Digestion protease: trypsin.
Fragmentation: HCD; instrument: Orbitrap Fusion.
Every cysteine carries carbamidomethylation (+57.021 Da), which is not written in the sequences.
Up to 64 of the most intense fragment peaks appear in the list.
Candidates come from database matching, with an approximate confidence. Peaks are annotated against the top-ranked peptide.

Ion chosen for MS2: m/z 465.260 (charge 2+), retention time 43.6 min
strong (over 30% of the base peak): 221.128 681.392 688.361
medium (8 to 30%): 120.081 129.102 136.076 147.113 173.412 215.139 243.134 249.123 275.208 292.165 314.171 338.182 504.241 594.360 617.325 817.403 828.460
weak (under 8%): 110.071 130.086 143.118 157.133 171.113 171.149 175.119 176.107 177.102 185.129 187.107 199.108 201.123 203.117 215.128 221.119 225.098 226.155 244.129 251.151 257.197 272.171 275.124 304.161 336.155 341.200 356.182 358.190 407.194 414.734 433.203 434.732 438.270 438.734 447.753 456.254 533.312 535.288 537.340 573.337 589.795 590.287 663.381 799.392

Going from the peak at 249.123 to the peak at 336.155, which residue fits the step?
It works out to 87.032, which fits serine (S) (residue mass 87.032).

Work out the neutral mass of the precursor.
928.505 Da, from (m/z − 1.00728) × 2.

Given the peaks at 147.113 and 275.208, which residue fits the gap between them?
The gap equals 128.095 and corresponds to lysine (K), which has a residue mass of 128.095.

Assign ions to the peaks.
immonium F 120.081 | y1-H2O 129.102 | y1-NH3 130.086 | immonium Y 136.076 | y1 147.113 | a2 221.128 | internal-SGV 244.129 | b2 249.123 | y2-H2O 257.197 | y2 275.208 | internal-YK 292.165 | b3 336.155 | y6++ 341.200 | internal-SGVY 407.194 | y7++ 414.734 | y3 438.270 | prec-H2O++ 456.254 | y4 537.340 | y5 594.360 | y6-H2O 663.381 | y6 681.392 | y7 828.460

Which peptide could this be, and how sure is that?
TFSGVYKK (confident)

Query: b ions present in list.
b2 and b3.

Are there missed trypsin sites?
1 in total, after K7.

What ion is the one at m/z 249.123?
The ion observed at m/z 249.123 is b2. It represents the first 2 residues (TF), charge 1+.